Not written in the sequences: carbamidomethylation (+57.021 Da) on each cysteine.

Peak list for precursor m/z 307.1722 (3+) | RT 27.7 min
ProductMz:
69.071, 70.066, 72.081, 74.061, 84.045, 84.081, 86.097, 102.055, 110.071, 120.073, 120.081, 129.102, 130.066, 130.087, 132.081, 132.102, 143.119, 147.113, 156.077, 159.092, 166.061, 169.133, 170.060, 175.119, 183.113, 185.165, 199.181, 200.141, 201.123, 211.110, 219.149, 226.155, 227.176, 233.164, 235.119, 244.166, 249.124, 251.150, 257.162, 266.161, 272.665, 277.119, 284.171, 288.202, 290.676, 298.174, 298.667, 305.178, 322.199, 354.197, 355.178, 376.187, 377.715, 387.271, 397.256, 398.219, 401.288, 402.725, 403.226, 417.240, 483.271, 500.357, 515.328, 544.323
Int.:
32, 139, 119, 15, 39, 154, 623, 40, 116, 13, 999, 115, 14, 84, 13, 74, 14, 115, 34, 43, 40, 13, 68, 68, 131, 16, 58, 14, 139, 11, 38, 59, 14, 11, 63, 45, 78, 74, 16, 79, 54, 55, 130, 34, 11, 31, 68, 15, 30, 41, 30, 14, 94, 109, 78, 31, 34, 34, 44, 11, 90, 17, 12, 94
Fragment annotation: 120.08 imm. F, 86.10 imm. L/I, 84.08 imm. K-NH3, 284.17 y2, 72.08 imm. V, 110.07 imm. H, 147.11 y1, 129.10 y1-H2O, 377.72 y6-H2O++, 544.32 y4, 130.09 y1-NH3, 266.16 y2-H2O, 397.26 y3, 249.12 a2, 251.15 int(IH), 277.12 b2, 272.67 y4++, 102.06 imm. E, 84.05 imm. E-H2O, 398.22 int(FIH), 322.20 y5++, 74.06 y1++, 376.19 b3
Hits: {"FEVFIHK": "high"}
Modifications: none | Molecular formula: C46H66N10O10 | Calculated monoisotopic mass: 918.4963 Da | Explained intensity: 65% | Source protein: Ras-related GTP-binding protein C (PSYICH_LOCUS13598, A0A9P0GF08) | Protein's organism: Psylliodes chrysocephalus

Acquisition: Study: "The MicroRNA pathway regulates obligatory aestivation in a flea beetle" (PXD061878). The sample under study is from Psylliodes chrysocephalus. Sample conditions: material: whole body, adult females (pool of 4). Cleaved with trypsin. Instrument: Q Exactive; fragmentation: HCD.